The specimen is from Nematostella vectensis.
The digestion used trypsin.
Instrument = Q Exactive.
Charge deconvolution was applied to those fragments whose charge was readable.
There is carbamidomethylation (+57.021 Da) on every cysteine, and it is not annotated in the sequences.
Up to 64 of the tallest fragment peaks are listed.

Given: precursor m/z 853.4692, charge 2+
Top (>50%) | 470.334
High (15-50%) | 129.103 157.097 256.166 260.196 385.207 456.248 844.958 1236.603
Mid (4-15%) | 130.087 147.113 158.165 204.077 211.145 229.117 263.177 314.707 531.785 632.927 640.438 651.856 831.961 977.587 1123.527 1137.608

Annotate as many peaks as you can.
a1 at 129.103, y1-NH3 at 130.087, y1 at 147.113, b1 at 157.097, internal IP at 211.145, internal VE at 229.117, b2 at 256.166, y2 at 260.196, b3 at 385.207, b4 at 456.248, y4 at 470.334, y6 at 640.438, precursor-NH3²⁺ at 844.958, y9 at 977.587, b10 at 1123.527, y10 at 1137.608, b11 at 1236.603

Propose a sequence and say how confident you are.
1. [Carbamyl]-LVEALCAEHGIPLLK (90%)

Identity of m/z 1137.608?
The ion at m/z 1137.608 is y10, corresponding to the last 10 residues (CAEHGIPLLK), charge 1+.

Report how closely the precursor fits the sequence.
The calculated m/z equals 853.4689; accordingly, the error equals +0.3 ppm.

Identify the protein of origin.
40S ribosomal protein S12 (NEMVEDRAFT_v1g171532, A7SK96), residues 71 to 85.